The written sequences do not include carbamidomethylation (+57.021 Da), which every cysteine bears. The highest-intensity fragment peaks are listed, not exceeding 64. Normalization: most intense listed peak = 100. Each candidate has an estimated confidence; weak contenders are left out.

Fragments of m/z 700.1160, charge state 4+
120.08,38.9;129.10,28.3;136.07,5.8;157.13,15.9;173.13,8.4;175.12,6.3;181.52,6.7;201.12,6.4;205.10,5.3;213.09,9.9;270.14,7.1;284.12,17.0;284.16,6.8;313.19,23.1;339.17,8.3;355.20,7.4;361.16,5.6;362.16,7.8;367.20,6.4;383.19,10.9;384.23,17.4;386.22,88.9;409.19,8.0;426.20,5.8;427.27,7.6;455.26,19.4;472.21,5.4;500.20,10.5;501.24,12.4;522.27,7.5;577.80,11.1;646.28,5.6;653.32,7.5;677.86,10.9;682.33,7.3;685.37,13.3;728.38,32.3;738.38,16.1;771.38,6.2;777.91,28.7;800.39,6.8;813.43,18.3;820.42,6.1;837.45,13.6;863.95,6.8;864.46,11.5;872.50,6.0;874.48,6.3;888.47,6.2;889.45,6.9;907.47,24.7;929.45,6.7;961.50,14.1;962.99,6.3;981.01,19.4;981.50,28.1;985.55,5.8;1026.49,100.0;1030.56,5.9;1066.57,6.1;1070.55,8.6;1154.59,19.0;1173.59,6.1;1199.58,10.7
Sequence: ALQAAPDAVFSTAVTSLKPEDALDPNR - 0.99
Modified residues: none | Mass error: +2.0 ppm | Intensity explained: 73% | Bond coverage: 18 of 26 | Protein match: 3-deoxy-manno-octulosonate cytidylyltransferase (KIW84_056404, A0A9D5AMJ8) | Residues: 169-195
Fragment ions: [(1026.49, "y9"), (386.22, "y3"), (120.08, "imm F"), (728.38, "y13++"), (777.91, "y14++"), (981.50, "y18++ isotope"), (907.47, "y17++"), (313.19, "b3"), (455.26, "b5"), (981.01, "y18++"), (1154.59, "y10"), (813.43, "y15++"), (384.23, "b4"), (284.12, "int APD"), (738.38, "b8"), (157.13, "a2"), (837.45, "b9"), (685.37, "y6"), (501.24, "y4"), (864.46, "y16++ isotope"), (577.80, "y10++"), (383.19, "int PDAV"), (677.86, "y12++"), (213.09, "int PD"), (173.13, "int VT-CO"), (427.27, "a5"), (355.20, "int KPE"), (863.95, "y16++"), (800.39, "y7"), (201.12, "int VT"), (367.20, "b4-NH3"), (175.12, "y1"), (820.42, "b9-NH3")]

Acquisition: Organism(s): Lathyrus oleraceus. For digestion, trypsin was used. Data were collected on Orbitrap Eclipse.